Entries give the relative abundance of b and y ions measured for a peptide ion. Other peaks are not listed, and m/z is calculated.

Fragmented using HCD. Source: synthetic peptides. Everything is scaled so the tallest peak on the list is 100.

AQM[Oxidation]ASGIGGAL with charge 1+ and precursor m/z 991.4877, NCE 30
• 200.1030 [56] "b2+"
• 317.1819 [20] "y4+"
• 347.1384 [100] "b3+"
• 418.1755 [44] "b4+"
• 487.2875 [26] "y6+"
• 505.2075 [26] "b5+"
• 562.2290 [67] "b6+"
• 574.3195 [40] "y7+"
• 645.3566 [18] "y8+"
• 675.3130 [50] "b7+"
• 732.3345 [16] "b8+"
• 789.3560 [22] "b9+"
• 792.3920 [17] "y9+"
• 860.3931 [25] "b10+"

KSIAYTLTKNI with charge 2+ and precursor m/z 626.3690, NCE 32
• 132.1019 [57] "y1+"
• 216.1343 [26] "b2+"
• 246.1448 [83] "y2+"
• 329.2183 [35] "b3+"
• 374.2398 [57] "y3+"
• 400.2554 [39] "b4+"
• 475.2875 [48] "y4+"
• 560.8217 [87] "b10++"
• 563.3188 [48] "b5+"
• 664.3665 [43] "b6+"
• 689.4192 [39] "y6+"
• 777.4505 [74] "b7+"
• 852.4825 [30] "y7+"
• 878.4982 [100] "b8+"
• 923.5197 [30] "y8+"
• 1036.6038 [30] "y9+"
• 1123.6357 [30] "y10+"

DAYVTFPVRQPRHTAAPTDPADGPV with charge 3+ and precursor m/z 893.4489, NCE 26
• 187.0713 [2] "b2+"
• 215.1390 [59] "y2+"
• 272.1605 [22] "y3+"
• 350.1347 [11] "b3+"
• 387.1874 [6] "y4+"
• 449.2031 [2] "b4+"
• 550.2507 [1] "b5+"
• 555.2773 [23] "y6+"
• 670.3043 [2] "y7+"
• 834.9339 [2] "b14++"
• 868.4047 [4] "y9+"
• 870.4525 [5] "b15++"
• 893.4404 [30] "b8+"
• 905.9710 [20] "b16++"
• 991.5137 [6] "y19++"
• 1005.0212 [9] "b18++"
• 1062.5347 [100] "b19++"
• 1065.0480 [3] "y20++"
• 1111.0610 [3] "b20++"
• 1111.5266 [2] "y12+"
• 1115.5718 [8] "y21++"
• 1146.5796 [25] "b21++"
• 1165.1060 [4] "y22++"
• 1204.0931 [33] "b22++"
• 1232.6039 [38] "b23++"

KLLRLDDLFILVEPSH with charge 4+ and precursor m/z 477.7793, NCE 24
• 156.0768 [8] "y1+"
• 170.5844 [1] "y3++"
• 243.1088 [5] "y2+"
• 284.6399 [8] "y5++"
• 340.1616 [42] "y3+"
• 341.1819 [7] "y6++"
• 427.7584 [2] "b7++"
• 447.6149 [2] "b11+++"
• 469.2041 [22] "y4+"
• 484.3004 [13] "b8++"
• 557.8346 [80] "b9++"
• 568.2725 [42] "y5+"
• 614.3766 [100] "b10++"
• 670.9186 [39] "b11++"
• 681.3566 [15] "y6+"
• 720.4529 [4] "b12++"
• 967.5935 [2] "b8+"
• 1114.6619 [6] "b9+"
• 1227.7460 [2] "b10+"

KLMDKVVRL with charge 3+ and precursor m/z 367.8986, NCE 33
• 132.1019 [1] "y1+"
• 242.1863 [2] "b2+"
• 243.6736 [1] "y4++"
• 288.2030 [12] "y2+"
• 307.7210 [7] "y5++"
• 365.2345 [6] "y6++"
• 387.2714 [100] "y3+"
• 430.7548 [17] "y7++"
• 486.3398 [75] "y4+"
• 488.2537 [9] "b4+"
• 614.4348 [23] "y5+"
• 729.4617 [37] "y6+"
• 860.5023 [12] "y7+"

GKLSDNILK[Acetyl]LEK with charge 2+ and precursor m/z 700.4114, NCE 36
• 147.1128 [25] "y1+"
• 186.1237 [100] "b2+"
• 276.1554 [21] "y2+"
• 299.2078 [45] "b3+"
• 386.2398 [10] "b4+"
• 389.2395 [33] "y3+"
• 501.2667 [8] "b5+"
• 559.3450 [62] "y4+"
• 615.3097 [2] "b6+"
• 671.9006 [3] "y11++"
• 672.4291 [47] "y5+"
• 728.3937 [10] "b7+"
• 785.5131 [13] "y6+"
• 841.4778 [9] "b8+"
• 899.5560 [18] "y7+"
• 1011.5833 [11] "b9+"
• 1014.5830 [21] "y8+"
• 1101.6150 [76] "y9+"
• 1124.6674 [3] "b10+"
• 1214.6991 [37] "y10+"

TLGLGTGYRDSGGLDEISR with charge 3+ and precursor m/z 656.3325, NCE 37
• 175.1190 [22] "y1+"
• 215.1390 [28] "b2+"
• 262.1510 [6] "y2+"
• 272.1605 [27] "b3+"
• 375.2350 [11] "y3+"
• 504.2776 [34] "y4+"
• 602.7994 [2] "y11++"
• 619.3046 [8] "y5+"
• 684.3311 [2] "y12++"
• 712.8419 [8] "y13++"
• 732.3887 [2] "y6+"
• 763.3657 [9] "y14++"
• 789.4101 [4] "y7+"
• 791.8764 [43] "y15++"
• 846.4316 [9] "y8+"
• 848.4185 [12] "y16++"
• 876.9292 [100] "y17++"
• 933.4636 [19] "y9+"
• 1048.4906 [11] "y10+"
• 1178.5801 [1] "b12+"
• 1463.7125 [1] "b15+"

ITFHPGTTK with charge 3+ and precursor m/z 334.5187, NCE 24
• 147.1128 [6] "y1+"
• 215.1390 [6] "b2+"
• 248.1605 [3] "y2+"
• 250.1368 [1] "b4++"
• 252.1448 [14] "y5++"
• 320.6743 [53] "y6++"
• 349.2082 [2] "y3+"
• 394.2085 [27] "y7++"
• 406.2296 [9] "y4+"
• 444.7323 [100] "y8++"
• 503.2824 [86] "y5+"
• 640.3413 [25] "y6+"

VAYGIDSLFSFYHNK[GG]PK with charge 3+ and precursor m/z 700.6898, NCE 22
• 171.1128 [23] "b2+"
• 244.1656 [2] "y2+"
• 334.1761 [6] "b3+"
• 391.1976 [5] "b4+"
• 504.2816 [3] "b5+"
• 567.7881 [1] "y8++"
• 600.3464 [2] "y4+"
• 619.3086 [1] "b6+"
• 641.3224 [4] "y9++"
• 697.8644 [3] "y10++"
• 737.4053 [2] "y5+"
• 741.3804 [11] "y11++"
• 798.8939 [37] "y12++"
• 855.4359 [17] "y13++"
• 883.9467 [59] "y14++"
• 900.4686 [2] "y6+"
• 965.4783 [100] "y15++"
• 1000.9969 [27] "y16++"
• 1134.5691 [2] "y8+"
• 1281.6375 [1] "y9+"

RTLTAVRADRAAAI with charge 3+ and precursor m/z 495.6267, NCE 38
• 132.1019 [84] "y1+"
• 203.1390 [47] "y2+"
• 236.6475 [2] "b4++"
• 258.1561 [7] "b2+"
• 272.1661 [2] "b5++"
• 321.7003 [2] "b6++"
• 371.2401 [21] "b3+"
• 399.7509 [32] "b7++"
• 422.2434 [7] "y8++"
• 435.2694 [5] "b8++"
• 471.7776 [7] "y9++"
• 472.2878 [39] "b4+"
• 492.7829 [91] "b9++"
• 501.3144 [56] "y5+"
• 507.2962 [9] "y10++"
• 543.3250 [100] "b5+"
• 557.8200 [46] "y11++"
• 570.8334 [4] "b10++"
• 606.3520 [2] "b11++"
• 614.3621 [49] "y12++"
• 616.3413 [21] "y6+"
• 641.8705 [4] "b12++"
• 642.3933 [28] "b6+"
• 664.8859 [96] "y13++"
• 677.3891 [5] "b13++"
• 687.3784 [61] "y7+"
• 984.5585 [4] "b9+"

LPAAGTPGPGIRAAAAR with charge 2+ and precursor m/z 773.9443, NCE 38
• 175.1190 [87] "y1+"
• 211.1441 [38] "b2+"
• 246.1561 [6] "y2+"
• 282.1812 [37] "b3+"
• 317.1932 [3] "y3+"
• 353.2183 [14] "b4+"
• 388.2303 [6] "y4+"
• 410.2398 [8] "b5+"
• 441.7670 [8] "y9++"
• 459.2674 [20] "y5+"
• 511.2875 [11] "b6+"
• 518.8041 [73] "y11++"
• 569.3280 [3] "y12++"
• 580.3328 [3] "b13++"
• 597.8387 [11] "y13++"
• 633.3573 [18] "y14++"
• 651.3699 [6] "b15++"
• 668.8759 [8] "y15++"
• 686.8884 [6] "b16++"
• 717.4022 [100] "y16++"
• 882.5268 [3] "y9+"
• 939.5483 [3] "y10+"
• 1036.6011 [35] "y11+"
• 1088.6211 [3] "b12+"
• 1194.6702 [6] "y13+"
• 1230.6953 [3] "b14+"
• 1265.7073 [3] "y14+"
• 1301.7324 [3] "b15+"
• 1336.7444 [6] "y15+"
• 1372.7695 [14] "b16+"

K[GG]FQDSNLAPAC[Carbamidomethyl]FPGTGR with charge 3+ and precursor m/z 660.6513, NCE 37
• 175.1190 [11] "y1+"
• 244.1348 [5] "y5++"
• 390.2096 [10] "y4+"
• 481.7293 [7] "y9++"
• 487.2623 [41] "y5+"
• 633.2991 [7] "b4+"
• 634.3307 [18] "y6+"
• 720.3311 [8] "b5+"
• 794.3614 [31] "y7+"
• 834.3741 [29] "b6+"
• 865.3985 [24] "y8+"
• 962.4512 [100] "y9+"
• 1033.4884 [5] "y10+"

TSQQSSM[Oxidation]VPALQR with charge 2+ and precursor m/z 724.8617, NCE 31
• 175.1190 [8] "y1+"
• 189.0870 [4] "b2+"
• 303.1775 [11] "y2+"
• 317.1456 [4] "b3+"
• 416.2616 [6] "y3+"
• 445.2041 [7] "b4+"
• 487.2987 [4] "y4+"
• 532.2361 [4] "b5+"
• 566.7926 [2] "y10++"
• 584.3515 [100] "y5+"
• 630.8219 [5] "y11++"
• 683.4199 [18] "y6+"
• 766.3036 [3] "b7+"
• 830.4553 [12] "y7+"
• 865.3720 [5] "b8+"
• 917.4873 [27] "y8+"
• 1004.5193 [44] "y9+"
• 1132.5779 [21] "y10+"

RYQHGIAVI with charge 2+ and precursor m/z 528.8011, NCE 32
• 132.1019 [2] "y1+"
• 231.1703 [5] "y2+"
• 293.1483 [8] "b4++"
• 321.6590 [59] "b5++"
• 378.2010 [52] "b6++"
• 413.7196 [100] "b7++"
• 448.2303 [3] "b3+"
• 463.2538 [8] "b8++"
• 585.2892 [6] "b4+"
• 642.3107 [13] "b5+"
• 755.3947 [6] "b6+"
• 826.4318 [12] "b7+"
• 925.5002 [3] "b8+"